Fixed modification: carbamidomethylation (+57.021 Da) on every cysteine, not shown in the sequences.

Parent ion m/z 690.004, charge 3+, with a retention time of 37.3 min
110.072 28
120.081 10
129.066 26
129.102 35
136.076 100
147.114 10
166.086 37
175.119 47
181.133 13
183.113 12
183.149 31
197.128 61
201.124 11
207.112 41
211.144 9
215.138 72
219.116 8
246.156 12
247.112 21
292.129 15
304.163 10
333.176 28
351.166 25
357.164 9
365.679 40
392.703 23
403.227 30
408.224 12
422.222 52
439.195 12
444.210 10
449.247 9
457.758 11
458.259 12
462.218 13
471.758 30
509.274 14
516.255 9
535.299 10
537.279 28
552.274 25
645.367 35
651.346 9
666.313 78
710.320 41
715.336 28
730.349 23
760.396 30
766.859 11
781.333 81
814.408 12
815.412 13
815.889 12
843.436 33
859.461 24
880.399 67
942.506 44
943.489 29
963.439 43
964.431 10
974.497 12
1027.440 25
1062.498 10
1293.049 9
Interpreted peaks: 147.114 is y1 +K; 333.176 is y3 +GE; 462.218 is y4 +E; 666.313 is y6 +GF; 781.333 is y7 +D; 880.399 is y8 +V; 1027.440 is y9 +M[Oxidation]; 516.255 is b4; 730.349 is b6 +VD; 365.679 is b6²⁺; 843.436 is b7 +L; 422.222 is b7²⁺; 942.506 is b8 +V; 471.758 is b8²⁺; 129.102 is y1-H2O; 444.210 is y4-H2O; 963.439 is y9-CH4SO; 357.164 is b6-NH3²⁺; 219.116 is int VM[Oxidation]-CO; 247.112 is int VM[Oxidation]; 439.195 is int SHVD; 110.072 is imm. H; 120.081 is imm. F; 136.076 is imm. Y
Hits:
* KYSHVDLVVM[Oxidation]VDGFEGEK [almost certain]
Modified residues: oxidation on M10; Formula: C92H142N22O30S; Intensity explained: 48%; Backbone bonds with an ion: 11 of 17; Protein's organism: Homo sapiens; Order not shown by the fragments: K1-H4, V5-D6, G13-F14, G16-E17

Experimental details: Source species: Homo sapiens. Protein digestion was performed with trypsin. The fragments were produced by HCD.